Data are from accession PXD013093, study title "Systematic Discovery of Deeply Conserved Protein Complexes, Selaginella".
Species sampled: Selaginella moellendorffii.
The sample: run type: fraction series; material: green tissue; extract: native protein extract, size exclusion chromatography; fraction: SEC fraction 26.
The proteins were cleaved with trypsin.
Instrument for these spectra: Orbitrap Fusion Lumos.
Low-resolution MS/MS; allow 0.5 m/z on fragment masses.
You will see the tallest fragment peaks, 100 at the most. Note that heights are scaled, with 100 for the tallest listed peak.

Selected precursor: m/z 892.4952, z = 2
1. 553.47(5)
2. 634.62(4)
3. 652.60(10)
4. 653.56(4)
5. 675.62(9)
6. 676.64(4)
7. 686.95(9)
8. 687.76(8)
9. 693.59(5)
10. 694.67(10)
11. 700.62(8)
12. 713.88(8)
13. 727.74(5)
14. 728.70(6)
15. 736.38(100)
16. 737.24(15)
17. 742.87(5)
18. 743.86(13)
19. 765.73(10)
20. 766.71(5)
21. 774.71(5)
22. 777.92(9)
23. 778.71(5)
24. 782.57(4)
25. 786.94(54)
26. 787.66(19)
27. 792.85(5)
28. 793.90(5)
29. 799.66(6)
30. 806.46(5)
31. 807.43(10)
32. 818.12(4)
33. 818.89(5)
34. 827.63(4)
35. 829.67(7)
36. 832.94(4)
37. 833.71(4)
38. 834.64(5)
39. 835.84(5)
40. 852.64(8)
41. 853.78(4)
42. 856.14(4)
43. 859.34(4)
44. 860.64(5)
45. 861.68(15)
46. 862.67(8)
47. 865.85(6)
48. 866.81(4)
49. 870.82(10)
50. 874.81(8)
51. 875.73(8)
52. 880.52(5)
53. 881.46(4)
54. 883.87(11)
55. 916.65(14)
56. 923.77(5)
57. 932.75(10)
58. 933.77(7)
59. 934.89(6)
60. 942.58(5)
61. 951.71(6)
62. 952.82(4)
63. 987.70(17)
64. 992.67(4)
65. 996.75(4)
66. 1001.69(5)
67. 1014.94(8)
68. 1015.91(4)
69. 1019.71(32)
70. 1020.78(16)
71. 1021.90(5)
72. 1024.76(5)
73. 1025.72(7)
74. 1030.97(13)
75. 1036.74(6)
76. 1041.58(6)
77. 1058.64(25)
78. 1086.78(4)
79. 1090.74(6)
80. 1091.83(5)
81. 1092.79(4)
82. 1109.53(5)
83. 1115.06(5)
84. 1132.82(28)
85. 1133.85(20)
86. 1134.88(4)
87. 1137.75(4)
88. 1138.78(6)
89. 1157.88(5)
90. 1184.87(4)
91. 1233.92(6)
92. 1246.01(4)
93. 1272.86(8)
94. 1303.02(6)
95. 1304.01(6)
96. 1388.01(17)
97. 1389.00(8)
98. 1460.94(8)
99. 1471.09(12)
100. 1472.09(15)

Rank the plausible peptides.
VITPAGIISASVEIDNGK - very strong, 99%

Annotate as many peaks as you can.
b7-H2O 634.62, b7 652.60, b7 isotope 653.56, y6 675.62, y6 isotope 676.64, y15^2 736.38, b8 765.73, b8 isotope 766.71, y7 774.71, b9 852.64, b9 isotope 853.78, y8 861.68, y8 isotope 862.67, p-H2O^2 883.87, b10 923.77, y9 932.75, y9 isotope 933.77, y10-H2O 1001.69, y10 1019.71, y10 isotope 1020.78, y11 1132.82, y11 isotope 1133.85, y15 1471.09

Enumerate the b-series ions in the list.
b7, b8, b9 and b10.

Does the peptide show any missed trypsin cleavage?
The peptide contains none.